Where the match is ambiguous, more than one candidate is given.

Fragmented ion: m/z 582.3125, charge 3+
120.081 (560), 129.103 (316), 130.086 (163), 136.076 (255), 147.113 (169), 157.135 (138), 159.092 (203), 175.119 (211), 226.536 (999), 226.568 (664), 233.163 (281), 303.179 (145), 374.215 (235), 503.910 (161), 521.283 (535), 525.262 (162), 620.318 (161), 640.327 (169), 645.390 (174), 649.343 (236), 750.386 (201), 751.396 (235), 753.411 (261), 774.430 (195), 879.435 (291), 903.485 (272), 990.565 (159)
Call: EGKIDPLLETQFAAGR
Estimated confidence: 99%
Close rivals: none
Elemental formula: C77H125N21O25 | Precursor mass error: +0.1 ppm | Explained intensity: 40% | Bond coverage: 9 of 15 | Protein match: 40S ribosomal protein S8 (FOMPIDRAFT_1022771, S8ECE6) | Position in protein: 154-169 | Observed mass: 1743.916 Da | Order not shown by the fragments: E1-P6, A14-G15
Peaks accounted for:
120.081 F immonium
175.119 y1+
303.179 y3+
374.215 y4+
521.283 y5+
525.262 b5-H2O+
640.327 b6+
649.343 y6+
750.386 y7+
753.411 b7+
879.435 y8+

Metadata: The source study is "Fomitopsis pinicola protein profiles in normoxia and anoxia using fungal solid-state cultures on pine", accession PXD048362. Sample: Fomitopsis pinicola. Proteolysis: trypsin. Analysis was carried out on Orbitrap Exploris 480.